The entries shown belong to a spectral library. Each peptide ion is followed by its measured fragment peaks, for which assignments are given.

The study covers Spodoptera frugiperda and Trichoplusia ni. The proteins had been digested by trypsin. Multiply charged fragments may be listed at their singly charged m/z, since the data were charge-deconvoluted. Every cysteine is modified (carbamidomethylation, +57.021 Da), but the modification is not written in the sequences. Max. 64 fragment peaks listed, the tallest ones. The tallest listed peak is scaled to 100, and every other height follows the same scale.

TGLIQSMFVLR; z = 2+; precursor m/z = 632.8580
  129.1020   2
  144.0948   2
  147.1133   3
  159.0767   9 = b2
  175.1198   4 = y1
  185.2400   2
  187.2107   2
  199.1803   4
  227.1385   4
  242.1507   4 = IQ internal
  260.1967   3
  272.1608   41 = b3
  288.2037   3 = y2
  357.2519   3
  387.2734   4 = y3
  408.6295   2
  445.7458   3
  446.2477   11
  456.2388   4
  534.3411   8 = y4
  665.3857   11 = y5
  752.4138   59 = y6
  862.4447   3
  863.4493   12 = y7-NH3
  880.4705   100 = y7
  891.4703   3
  911.4609   11
  979.4234   3
  993.5568   45 = y8
  1007.4266   13
Match confidence: very high, 99%

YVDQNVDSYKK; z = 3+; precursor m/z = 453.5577
  129.1025   26 = y1-H2O
  130.0861   4 = y1-NH3
  133.0611   13
  136.0759   100 = immonium Y
  141.1026   7
  147.0443   4
  147.1131   9 = y1
  169.0975   10
  186.1241   3 = NV-CO internal
  187.1078   3 = VD-CO internal
  190.1227   3
  214.1182   3 = NV internal
  215.1025   5 = VD internal
  226.0825   4
  227.0664   4
  235.1442   54 = a2
  240.1344   7
  244.0929   19 = DQ internal
  257.1985   2 = y2-H2O
  263.1364   10 = b2
  275.2076   11 = y2
  292.1652   8 = YK internal
  311.1708   4
  329.1451   3 = NVD internal
  338.1830   3
  341.1096   4
  348.1195   3
  358.1370   9 = DQN internal
  378.1678   5 = b3
  395.1943   2
  416.1792   1 = NVDS internal
  438.2708   6 = y3
  440.1836   2
  457.2026   4 = VDQN internal
  480.2682   1
  482.2519   6 = y8-H2O^2
  506.2274   3 = b4
  509.2573   2
  525.3024   25 = y4
  531.2507   5
  540.2551   2 = y9-NH3^2
  559.3156   5
  559.8091   2
  575.2440   2
  598.3069   2 = y10^2
  603.2414   4 = b5-NH3
  620.2675   12 = b5
  622.3175   8 = y5-H2O
  639.3690   4
  640.3304   55 = y5
  739.4003   18 = y6
  835.4248   2 = y7-H2O
  836.4156   9 = y7-NH3
  853.4431   34 = y7
  855.4400   2
  878.4969   13
  964.4657   7
  964.4771   17 = y8-NH3
  975.5510   36
  981.5007   5 = y8
  1046.5839   6
  1079.4904   2 = y9-NH3
  1096.5254   24 = y9
  1188.6638   12
Match confidence: very high, 99%

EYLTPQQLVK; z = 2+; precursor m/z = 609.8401
  129.1021   5 = y1-H2O
  130.0859   2 = y1-NH3
  136.0757   5 = immonium Y
  147.1132   7 = y1
  167.0557   2
  175.1194   3
  187.1439   3 = LT-CO internal
  212.1026   5
  215.1403   6 = LT internal
  221.0856   2
  226.1187   4 = PQ internal
  239.0949   19
  244.1293   1
  246.1805   3 = y2
  247.1075   6
  265.1185   26 = a2
  275.1026   4 = b2-H2O
  285.0099   6
  293.1133   19 = b2
  299.0621   18
  304.1616   3
  341.1453   2
  354.1783   8 = PQQ internal
  355.0703   100
  360.1911   2
  371.1028   3
  373.0781   3
  388.1869   7 = b3-H2O
  392.1959   3
  400.9852   1
  406.1973   4 = b3
  407.2458   2 = y7^2
  415.0363   10
  418.9952   5
  451.7356   4
  452.2454   3
  467.2625   6 = PQQL internal
  471.2271   2
  487.3261   3 = y4
  489.0561   5
  489.2362   11 = b4-H2O
  501.1768   1
  505.2734   1
  507.2416   1 = b4
  566.3305   7 = PQQLV internal
  568.3117   1
  591.8263   1
  601.2955   1
  615.3858   2 = y5
  616.3415   1
  712.4362   89 = y6
  715.3162   2
  744.3965   1
  813.4823   32 = y7
  879.4301   3
  908.5593   1 = y8-H2O
  914.4291   2
  926.5657   23 = y8
  1008.4871   3
  1043.4763   1
  1044.4634   1
  1122.5221   5
  1199.5652   6
  1217.5768   87
Match confidence: very high, 99%

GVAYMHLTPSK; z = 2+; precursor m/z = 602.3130
  129.1025   82 = a2
  130.0866   4 = y1-NH3
  134.3673   3
  136.0757   22 = immonium Y
  142.7987   3
  143.1177   8 = VA-CO internal
  147.1129   17 = y1
  156.4217   4
  157.0974   46 = b2
  171.1126   7 = VA internal
  175.1186   5
  178.2338   22
  192.9955   4
  200.9829   4
  206.8023   4
  207.1134   6 = AY-CO internal
  214.3218   4
  225.1248   4
  228.1346   43 = b3
  230.0758   6
  234.1452   20 = y2
  235.1075   4 = AY internal
  246.1813   8
  290.1620   6
  313.1898   4 = y3-H2O
  331.1971   64 = y3
  352.1991   13 = HLT internal
  357.1781   24
  375.2234   4
  432.2429   31 = y4
  456.2412   5
  483.2391   8 = MHLT internal
  488.7506   25 = y8^2
  489.2645   6
  527.3190   7 = y5-H2O
  545.3300   9 = y5
  613.2455   4
  616.2983   5
  640.3795   51
  659.2978   6 = b6
  682.3868   48 = y6
  717.3419   22
  772.3875   20 = b7
  803.4443   20
  813.4269   46 = y7
  873.4335   22 = b8
  961.4685   9
  976.4891   28 = y8
  977.5074   5
  1033.5199   5
  1047.5341   100 = y9
Match confidence: very high, 99%

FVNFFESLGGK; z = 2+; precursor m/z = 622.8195
  120.0810   78 = immonium F
  127.8804   2
  131.7985   2
  134.7408   2
  134.9631   2
  136.0759   12
  137.6617   2
  145.4377   2
  147.1125   2 = y1
  169.0965   2
  178.2124   14
  188.1425   3
  201.1228   4 = SL internal
  204.1328   3 = y2
  217.1364   5
  219.1496   81 = a2
  234.1235   12 = NF-CO internal
  238.1238   2
  241.0841   2
  247.1439   30 = b2
  261.1565   13 = y3
  262.1214   3 = NF internal
  276.9962   2
  277.1187   4 = FE internal
  277.5306   2
  283.1433   3
  287.4149   2
  351.2077   4
  361.1895   19 = b3
  362.1352   5
  364.1528   3 = FES internal
  374.2408   11 = y4
  390.1310   3
  409.1858   5 = NFF internal
  461.2726   19 = y5
  475.2256   3
  492.1722   4
  509.2032   16
  545.5186   2
  545.6252   3
  590.3155   22 = y6
  607.2605   3
  703.3446   4
  737.3840   49 = y7
  884.4537   40 = y8
  981.4703   14 = y9-NH3
  998.4941   100 = y9
  1080.5480   3 = y10-NH3
  1097.5608   4 = y10
Match confidence: very high, 99%

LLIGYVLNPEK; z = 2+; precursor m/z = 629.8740
  129.1022   6 = y1-H2O
  130.0863   2 = y1-NH3
  133.0859   6
  136.0758   6 = immonium Y
  147.1128   7 = y1
  155.0821   9
  171.1130   2 = IG internal
  178.2115   4
  199.1806   67 = a2
  201.1230   2
  221.0925   1 = GY internal
  227.1023   2 = PE internal
  227.1756   44 = b2
  228.1346   2 = LN internal
  240.1705   1
  260.1984   2
  268.1657   2
  320.1607   6 = GYV internal
  334.1774   7 = IGY internal
  341.1452   2 = NPE internal
  343.1611   2
  373.2083   43 = y3
  391.2375   1
  397.2076   2
  433.2456   4 = IGYV internal
  469.2401   2 = y4-H2O
  470.2270   5 = y4-NH3
  487.2532   19 = y4
  498.2556   1
  505.2796   7
  518.3333   2
  527.2524   2
  529.7776   1
  532.3507   2
  546.3257   2
  547.2849   1
  556.3022   1
  600.3357   22 = y5
  603.2444   2
  604.3484   6
  625.3221   2
  626.3513   6
  643.3481   2
  644.3627   8
  660.3678   2
  699.4049   22 = y6
  722.3447   2
  729.4568   4
  733.3918   7
  739.4280   2
  757.4500   18
  803.4423   4
  862.4479   39
  870.4113   3
  911.5131   7
  912.5276   4
  919.4896   100 = y8
  975.5186   2
  1015.5372   2
  1032.5682   85 = y9
  1034.5494   2
  1129.5972   32
  1131.6213   1
  1145.6594   7 = y10
Match confidence: very high, 99%